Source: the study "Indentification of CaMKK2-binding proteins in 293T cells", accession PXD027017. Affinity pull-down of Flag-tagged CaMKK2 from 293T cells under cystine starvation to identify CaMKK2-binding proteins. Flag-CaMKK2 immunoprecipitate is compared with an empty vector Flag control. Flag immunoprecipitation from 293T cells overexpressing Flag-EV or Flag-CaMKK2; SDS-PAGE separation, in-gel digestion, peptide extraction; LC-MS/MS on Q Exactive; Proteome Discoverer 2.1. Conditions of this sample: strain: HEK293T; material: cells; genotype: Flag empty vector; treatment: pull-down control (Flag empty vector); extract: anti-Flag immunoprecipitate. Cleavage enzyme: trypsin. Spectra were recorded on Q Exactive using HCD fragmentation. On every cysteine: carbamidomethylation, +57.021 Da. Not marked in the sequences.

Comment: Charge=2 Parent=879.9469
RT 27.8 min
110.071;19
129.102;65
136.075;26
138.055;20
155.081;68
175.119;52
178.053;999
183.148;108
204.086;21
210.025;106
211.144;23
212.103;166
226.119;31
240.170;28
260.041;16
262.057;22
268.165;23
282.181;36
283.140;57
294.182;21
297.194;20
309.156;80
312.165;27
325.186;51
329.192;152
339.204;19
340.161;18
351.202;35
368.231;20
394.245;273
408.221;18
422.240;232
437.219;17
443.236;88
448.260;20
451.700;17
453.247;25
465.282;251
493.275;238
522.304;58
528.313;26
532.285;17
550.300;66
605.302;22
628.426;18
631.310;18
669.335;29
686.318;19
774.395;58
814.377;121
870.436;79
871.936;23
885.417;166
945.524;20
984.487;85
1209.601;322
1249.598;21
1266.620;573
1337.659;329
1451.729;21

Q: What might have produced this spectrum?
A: PGGPIAGPQVAGANENPGR (confident)

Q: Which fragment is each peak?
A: b2 = 155.081, y1 = 175.119, int. PI-28 = 183.148, int. PI = 211.144, b3 = 212.103, int. PQ = 226.119, int. GPI = 268.165, int. PIA = 282.181, int. GPQ = 283.140, b4 = 309.156, y3-17 = 312.165, int. PQV = 325.186, y3 = 329.192, int. GPIA = 339.204, a5 = 394.245, b5 = 422.240, y4 = 443.236, int. PQVAG = 453.247, a6 = 465.282, b6 = 493.275, a7 = 522.304, b7-18 = 532.285, b7 = 550.300, y12(2+) = 605.302, y14(2+) = 669.335, y6 = 686.318, y16(2+) = 774.395, y8 = 814.377, y9 = 885.417, b11 = 945.524, y10 = 984.487, y12 = 1209.601, y13-17 = 1249.598, y13 = 1266.620, y14 = 1337.659

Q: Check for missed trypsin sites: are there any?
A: No site was missed.

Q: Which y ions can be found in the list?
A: y1, y3, y4, y6, y8, y9, y10, y12, y13, y14 and y16.

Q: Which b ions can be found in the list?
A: b2, b3, b4, b5, b6, b7 and b11.